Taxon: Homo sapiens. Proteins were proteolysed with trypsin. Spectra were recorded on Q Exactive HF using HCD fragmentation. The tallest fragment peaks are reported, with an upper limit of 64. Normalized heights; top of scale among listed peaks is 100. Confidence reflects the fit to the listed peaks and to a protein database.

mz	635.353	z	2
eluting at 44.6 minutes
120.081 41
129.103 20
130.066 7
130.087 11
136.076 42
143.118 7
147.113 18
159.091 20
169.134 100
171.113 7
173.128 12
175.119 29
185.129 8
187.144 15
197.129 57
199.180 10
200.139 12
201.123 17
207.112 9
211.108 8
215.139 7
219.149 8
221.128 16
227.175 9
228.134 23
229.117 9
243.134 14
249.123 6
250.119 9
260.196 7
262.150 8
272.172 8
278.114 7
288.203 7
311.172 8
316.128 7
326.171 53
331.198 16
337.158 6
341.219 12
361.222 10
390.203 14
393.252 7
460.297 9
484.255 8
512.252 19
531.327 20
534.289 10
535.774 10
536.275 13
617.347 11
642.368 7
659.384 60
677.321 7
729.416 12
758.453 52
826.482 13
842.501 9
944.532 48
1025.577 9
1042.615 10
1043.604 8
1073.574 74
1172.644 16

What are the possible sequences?
1. PVEWVQAVVSR [99%]

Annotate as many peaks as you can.
int(AV-CO) at 143.118 | imm. W at 159.091 | a2 at 169.134 | int(AV) at 171.113 | y1 at 175.119 | b2 at 197.129 | int(VQ-CO) at 200.139 | int(VE-CO) at 201.123 | int(VE-H2O) at 211.108 | int(VQ) at 228.134 | int(VE) at 229.117 | y2 at 262.150 | int(EW) at 316.128 | b3 at 326.171 | y3 at 361.222 | a4 at 484.255 | b4 at 512.252 | y5 at 531.327 | y6 at 659.384 | y7 at 758.453 | y8 at 944.532 | y9 at 1073.574 | y10 at 1172.644

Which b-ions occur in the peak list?
b2, b3 and b4.